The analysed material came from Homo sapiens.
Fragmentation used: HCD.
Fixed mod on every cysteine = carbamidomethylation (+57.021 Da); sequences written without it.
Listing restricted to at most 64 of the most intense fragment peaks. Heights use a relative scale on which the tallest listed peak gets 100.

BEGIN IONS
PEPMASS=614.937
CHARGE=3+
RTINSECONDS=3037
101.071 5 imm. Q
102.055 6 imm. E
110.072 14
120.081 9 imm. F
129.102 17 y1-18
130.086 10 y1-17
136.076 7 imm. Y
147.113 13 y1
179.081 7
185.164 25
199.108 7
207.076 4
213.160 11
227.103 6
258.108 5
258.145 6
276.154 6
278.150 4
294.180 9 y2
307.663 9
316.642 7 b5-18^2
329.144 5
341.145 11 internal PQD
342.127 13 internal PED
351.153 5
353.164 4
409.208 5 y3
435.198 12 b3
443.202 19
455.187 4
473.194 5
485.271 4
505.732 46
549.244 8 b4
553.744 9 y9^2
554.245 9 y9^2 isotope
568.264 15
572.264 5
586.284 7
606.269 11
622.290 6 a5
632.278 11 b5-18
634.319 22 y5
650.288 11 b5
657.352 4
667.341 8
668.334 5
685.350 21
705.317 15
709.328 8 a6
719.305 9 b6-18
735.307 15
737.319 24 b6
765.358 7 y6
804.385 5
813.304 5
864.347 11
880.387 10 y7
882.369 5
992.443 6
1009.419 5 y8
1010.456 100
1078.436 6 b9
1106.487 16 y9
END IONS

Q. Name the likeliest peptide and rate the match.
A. RYDNTSPEDMPQDFK, secure, 99%

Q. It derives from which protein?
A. Solute carrier organic anion transporter family member 2B1 (SLCO2B1, O94956), residues 143 to 157.

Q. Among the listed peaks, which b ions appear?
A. b3, b4, b5, b6 and b9.

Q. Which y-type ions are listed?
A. y1, y2, y3, y5, y6, y7, y8 and y9.